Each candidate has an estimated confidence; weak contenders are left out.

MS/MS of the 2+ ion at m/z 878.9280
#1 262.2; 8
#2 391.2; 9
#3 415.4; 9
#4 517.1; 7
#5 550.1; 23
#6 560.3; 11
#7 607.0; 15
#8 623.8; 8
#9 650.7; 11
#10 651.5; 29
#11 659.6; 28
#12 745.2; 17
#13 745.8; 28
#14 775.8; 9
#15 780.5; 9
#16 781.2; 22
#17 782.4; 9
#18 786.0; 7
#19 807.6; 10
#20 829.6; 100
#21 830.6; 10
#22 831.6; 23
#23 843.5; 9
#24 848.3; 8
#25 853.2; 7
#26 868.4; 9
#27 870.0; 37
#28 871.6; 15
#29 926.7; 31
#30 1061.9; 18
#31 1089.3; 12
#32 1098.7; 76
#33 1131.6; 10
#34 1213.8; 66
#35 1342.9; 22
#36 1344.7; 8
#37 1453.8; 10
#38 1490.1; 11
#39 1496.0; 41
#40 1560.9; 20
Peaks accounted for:
y14++ 829.6
y9 1098.7
y10 1213.8
b13 1496.0
prec-H2O++ 870.0
y7 926.7
y5 651.5
y12++ 745.8
b6 659.6
b8 831.6
y9++ 550.1
y13++ 781.2
y11 1342.9
y13 1560.9
y12 1490.1
b4 415.4
y3 391.2
y2 262.2
Top hit: VPAFEDGDFKIFESR
Probability correct: 0.50
Lower-ranked matches: VPAFEDGDFKLFESR - 0.50
The I/L forms fit the peaks equally well.

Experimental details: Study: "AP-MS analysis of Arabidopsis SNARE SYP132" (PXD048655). Organism of origin: Arabidopsis thaliana. Experimental condition: material: plasma membrane fraction, GFP-trap co-immunoprecipitate. Proteins were subjected to digestion with trypsin. Instrument: LTQ Orbitrap Elite (fragmentation by CID). Low-resolution MS/MS; allow 0.5 m/z on fragment masses.